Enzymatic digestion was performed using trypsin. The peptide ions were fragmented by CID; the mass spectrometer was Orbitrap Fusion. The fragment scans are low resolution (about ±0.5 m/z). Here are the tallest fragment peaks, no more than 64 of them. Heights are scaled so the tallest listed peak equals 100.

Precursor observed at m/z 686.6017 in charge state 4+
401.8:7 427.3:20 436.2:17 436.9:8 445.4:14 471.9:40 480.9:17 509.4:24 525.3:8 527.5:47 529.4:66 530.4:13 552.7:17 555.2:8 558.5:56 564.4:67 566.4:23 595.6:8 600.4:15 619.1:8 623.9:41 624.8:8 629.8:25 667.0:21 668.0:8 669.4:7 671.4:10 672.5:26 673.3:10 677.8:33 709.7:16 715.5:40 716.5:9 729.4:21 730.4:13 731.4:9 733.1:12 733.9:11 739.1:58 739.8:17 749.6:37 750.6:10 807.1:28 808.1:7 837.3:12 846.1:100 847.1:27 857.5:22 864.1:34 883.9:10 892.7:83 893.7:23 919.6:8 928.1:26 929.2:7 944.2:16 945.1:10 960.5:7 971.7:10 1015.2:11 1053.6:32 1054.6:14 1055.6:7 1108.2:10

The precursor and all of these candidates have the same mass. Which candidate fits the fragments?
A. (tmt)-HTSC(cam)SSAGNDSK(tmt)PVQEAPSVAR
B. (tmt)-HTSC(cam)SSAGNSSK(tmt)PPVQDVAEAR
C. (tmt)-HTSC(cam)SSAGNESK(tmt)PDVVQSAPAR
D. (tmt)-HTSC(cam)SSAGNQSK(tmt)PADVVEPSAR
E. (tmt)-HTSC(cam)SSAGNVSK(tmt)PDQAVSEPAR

The answer is A. b and y ions matched to peaks: 32 for A, 20 for B, 21 for C, 24 for D and 24 for E.

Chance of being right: 99%
Annotation: 846.1 [b12²⁺], 892.7 [y15²⁺], 564.4 [b12³⁺], 529.4 [y5], 739.1 [b17³⁺], 527.5 [y10²⁺ or a3], 623.9 [b10²⁺], 715.5 [b16³⁺ or b4], 749.6 [y12²⁺], 864.1 [y14²⁺], 1053.6 [y10], 807.1 [y13²⁺], 928.1 [y16²⁺], 509.4 [b8²⁺], 566.4 [b9²⁺], 857.5 [y8], 729.4 [y7], 480.9 [b7²⁺], 944.2 [b14²⁺], 600.4 [y6], 445.4 [b6²⁺], 1054.6 [y10 M+1], 530.4 [y5 M+1], 730.4 [y7 M+1], 1015.2 [y18²⁺], 1108.2 [b17²⁺], 971.7 [y17²⁺], 595.6 [y15³⁺], 401.8 [b5²⁺], 960.5 [b7]